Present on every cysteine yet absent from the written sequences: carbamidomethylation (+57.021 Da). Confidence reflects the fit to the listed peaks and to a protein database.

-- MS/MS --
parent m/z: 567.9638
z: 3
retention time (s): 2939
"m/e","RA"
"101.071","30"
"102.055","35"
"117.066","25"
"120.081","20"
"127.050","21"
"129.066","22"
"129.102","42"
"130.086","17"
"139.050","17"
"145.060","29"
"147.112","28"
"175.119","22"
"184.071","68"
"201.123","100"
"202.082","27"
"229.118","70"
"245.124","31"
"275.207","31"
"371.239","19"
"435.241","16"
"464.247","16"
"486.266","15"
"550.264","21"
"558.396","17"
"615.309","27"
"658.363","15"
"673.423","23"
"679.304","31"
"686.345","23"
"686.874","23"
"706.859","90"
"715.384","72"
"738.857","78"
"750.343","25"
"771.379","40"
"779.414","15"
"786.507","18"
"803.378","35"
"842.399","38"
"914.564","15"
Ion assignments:
| m/z | ion |
|---|---|
| 147.11 | y1 |
| 275.21 | y2 |
| 558.40 | y5 |
| 673.42 | y6 |
| 786.51 | y7 |
| 914.56 | y8 |
| 658.36 | y13++ |
| 686.87 | y14++ |
| 715.38 | y15++ |
| 779.41 | y17++ |
| 145.06 | b2 |
| 202.08 | b3 |
| 129.10 | y1-H2O |
| 130.09 | y1-NH3 |
| 127.05 | b2-H2O |
| 184.07 | b3-H2O |
| 117.07 | a2 |
| 129.07 | internal-GA |
| 201.12 | internal-LD-CO |
| 229.12 | internal-LD |
| 101.07 | imm Q |
| 102.06 | imm E |
Rank 1: GSGAGGGGSAEQLDALVKK
Probability: 99%
PTMs: none
Elemental formula: C70H120N22O27
Theoretical neutral mass: 1700.8693 Da
Precursor mass error: +0.1 ppm
Intensity explained: 57%
Bond coverage: 11 of 18
Source protein: Glutaredoxin-related protein 5, mitochondrial (GLRX5, Q86SX6)
Neutral mass: 1700.870 Da

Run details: Origin (species): Homo sapiens. Fragmentation type: HCD.